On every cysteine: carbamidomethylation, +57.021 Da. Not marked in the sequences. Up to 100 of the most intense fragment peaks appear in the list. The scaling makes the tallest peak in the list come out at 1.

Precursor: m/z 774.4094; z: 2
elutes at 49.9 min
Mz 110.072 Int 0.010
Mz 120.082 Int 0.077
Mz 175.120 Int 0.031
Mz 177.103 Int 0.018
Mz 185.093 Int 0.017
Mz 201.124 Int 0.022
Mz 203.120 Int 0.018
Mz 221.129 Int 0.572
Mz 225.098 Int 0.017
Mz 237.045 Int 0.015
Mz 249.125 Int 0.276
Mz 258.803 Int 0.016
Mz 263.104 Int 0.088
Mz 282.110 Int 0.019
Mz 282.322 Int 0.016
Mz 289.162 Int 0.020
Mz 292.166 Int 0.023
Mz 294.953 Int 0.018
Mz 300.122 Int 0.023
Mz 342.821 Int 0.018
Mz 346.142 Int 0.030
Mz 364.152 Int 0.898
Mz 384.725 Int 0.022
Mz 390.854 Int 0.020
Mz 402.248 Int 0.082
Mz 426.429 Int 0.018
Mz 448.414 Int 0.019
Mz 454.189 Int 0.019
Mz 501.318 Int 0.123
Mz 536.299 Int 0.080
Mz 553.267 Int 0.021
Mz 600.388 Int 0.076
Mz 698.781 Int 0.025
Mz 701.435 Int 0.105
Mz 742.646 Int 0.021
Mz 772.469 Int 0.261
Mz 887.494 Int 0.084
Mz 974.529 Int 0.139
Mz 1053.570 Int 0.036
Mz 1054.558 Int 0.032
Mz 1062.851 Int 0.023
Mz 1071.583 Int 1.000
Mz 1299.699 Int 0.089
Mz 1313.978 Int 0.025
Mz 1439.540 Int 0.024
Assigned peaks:
mz,ion
120.082,imm. F
175.120,y1
185.093,PS internal
201.124,TV internal
221.129,a2
249.125,b2
263.104,FD internal
282.110,PSD-H2O internal
289.162,y2
300.122,PSD internal
346.142,b3-H2O
364.152,b3
402.248,y3
501.318,y4
536.299,y10(2+)
600.388,y5
701.435,y6
772.469,y7
887.494,y8
974.529,y9
1053.570,y10-H2O
1054.558,y10-NH3
1071.583,y10
1299.699,y12
Possible peptides: {"TFDLPSDATVVLNR": "high, 99%"}
Formula: C68H110N18O23 | Monoisotopic mass: 1546.7991 Da | Precursor error: +3.3 ppm | Matched intensity: 91% | Source protein: Lysosome-associated membrane glycoprotein 1 (LAMP1, P11279) | Protein positions: 64-77 | Taxon: Homo sapiens | Order not fixed by the main ion series: T1-F2

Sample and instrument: The material is from Homo sapiens. These are HCD spectra.